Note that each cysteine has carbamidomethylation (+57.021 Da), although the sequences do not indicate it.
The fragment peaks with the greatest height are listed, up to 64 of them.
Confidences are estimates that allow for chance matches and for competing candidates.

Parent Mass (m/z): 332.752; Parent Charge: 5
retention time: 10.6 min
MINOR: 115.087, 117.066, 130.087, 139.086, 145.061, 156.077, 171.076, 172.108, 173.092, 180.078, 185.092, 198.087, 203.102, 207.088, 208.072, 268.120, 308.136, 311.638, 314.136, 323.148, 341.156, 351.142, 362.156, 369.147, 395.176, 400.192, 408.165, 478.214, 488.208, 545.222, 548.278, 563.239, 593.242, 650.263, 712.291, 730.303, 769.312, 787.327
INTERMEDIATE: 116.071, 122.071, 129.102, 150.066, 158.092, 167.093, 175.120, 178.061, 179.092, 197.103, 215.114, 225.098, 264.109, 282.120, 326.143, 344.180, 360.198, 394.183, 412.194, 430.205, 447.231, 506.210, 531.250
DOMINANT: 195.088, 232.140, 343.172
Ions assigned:
175.120: y1
232.140: y2
360.198: y3
447.231: y4
548.278: y5
412.194: y11³⁺
145.061: b2
282.120: b3
369.147: b4
650.263: b7
787.327: b8
506.210: b10²⁺
158.092: y1-NH3
215.114: y2-NH3
343.172: y3-NH3
430.205: y4-NH3
531.250: y5-NH3
264.109: b3-H2O
351.142: b4-H2O
408.165: b5-H2O
769.312: b8-H2O
117.066: a2
341.156: a4
167.093: internal GH-CO
185.092: internal TT-H2O
195.088: internal GH
197.103: internal HS-CO
203.102: internal TT
207.088: internal HS-H2O
225.098: internal HS
308.136: internal SHT-H2O
326.143: internal SHT
362.156: internal SHH
Best match: SGHSGSHHSHTTSQGR (firm, 99%)
Mods: none
Theoretical neutral mass: 1658.7258 Da
Neutral mass: 1658.724 Da

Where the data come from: organism=Homo sapiens. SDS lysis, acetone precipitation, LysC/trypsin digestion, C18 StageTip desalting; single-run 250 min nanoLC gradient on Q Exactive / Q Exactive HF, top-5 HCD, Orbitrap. Experimental condition: material: cell line; strain: OVKATE. Protein cleavage by trypsin. The experiment used HCD for fragmentation.